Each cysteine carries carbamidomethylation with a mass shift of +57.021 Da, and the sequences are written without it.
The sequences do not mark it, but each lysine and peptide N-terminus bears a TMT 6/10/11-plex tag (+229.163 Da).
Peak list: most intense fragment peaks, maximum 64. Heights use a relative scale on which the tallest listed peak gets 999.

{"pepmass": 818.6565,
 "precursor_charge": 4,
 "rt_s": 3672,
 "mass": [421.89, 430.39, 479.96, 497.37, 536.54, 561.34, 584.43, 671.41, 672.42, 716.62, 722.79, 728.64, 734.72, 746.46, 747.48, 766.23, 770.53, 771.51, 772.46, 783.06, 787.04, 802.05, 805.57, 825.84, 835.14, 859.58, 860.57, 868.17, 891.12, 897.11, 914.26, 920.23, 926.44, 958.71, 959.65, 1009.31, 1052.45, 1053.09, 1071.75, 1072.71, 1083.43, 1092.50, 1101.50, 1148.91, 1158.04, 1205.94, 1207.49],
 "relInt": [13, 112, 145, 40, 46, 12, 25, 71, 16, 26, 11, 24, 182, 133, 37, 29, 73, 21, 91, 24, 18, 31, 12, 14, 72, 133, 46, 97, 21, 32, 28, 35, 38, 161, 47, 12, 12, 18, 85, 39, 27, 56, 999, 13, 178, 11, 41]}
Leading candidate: ESDGQLVLPSTPAHTHSDEDGVVSSPPQR, very strong
Modified residues: only the fixed ones | Theoretical neutral mass: 3270.5956 Da | Error: +0.4 ppm | Share of listed intensity explained: 80% | Source protein: Guanine nucleotide exchange protein SMCR8 (SMCR8, Q8TEV9) | Taxon: Homo sapiens | Neutral mass: 3270.597 Da | Stretches of unproven order: E1-D3, G4-Q5, P9-V22, P26-R29
Peaks accounted for: y4 = 497.37 | y5 = 584.43 | y6 = 671.41 | y7 = 770.53 | y21 2+ = 1101.50 | y21 3+ = 734.72 | y22 2+ = 1158.04 | y22 3+ = 772.46 | y23 2+ = 1207.49 | b3 = 561.34 | b5 = 746.46 | b6 = 859.58 | b6 2+ = 430.39 | b7 2+ = 479.96 | b8 = 1071.75 | b23 3+ = 868.17 | y18 2+ or b7 = 958.71 | y6 iso1 = 672.42 | b5 iso1 = 747.48 | y7 iso1 = 771.51 | b6 iso1 = 860.57 | b8 iso1 = 1072.71

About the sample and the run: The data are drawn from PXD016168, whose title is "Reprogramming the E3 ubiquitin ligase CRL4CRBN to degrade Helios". Species of origin: Homo sapiens. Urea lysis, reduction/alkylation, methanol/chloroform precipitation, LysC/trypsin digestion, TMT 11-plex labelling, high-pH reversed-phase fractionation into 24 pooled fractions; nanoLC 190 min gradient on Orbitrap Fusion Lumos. Sample details: run type: fraction series; strain: Jurkat; material: cells; health: T-cell acute lymphoblastic leukemia cell line; time: 4 hours; tmt channels: vehicle (DMSO) x3, ALV1 1 µM, ALV2 1 µM; fraction: 18. Digest: trypsin. Fragment spectra were generated by CID and measured on Orbitrap Fusion Lumos. Fragment m/z values are accurate only to about 0.5.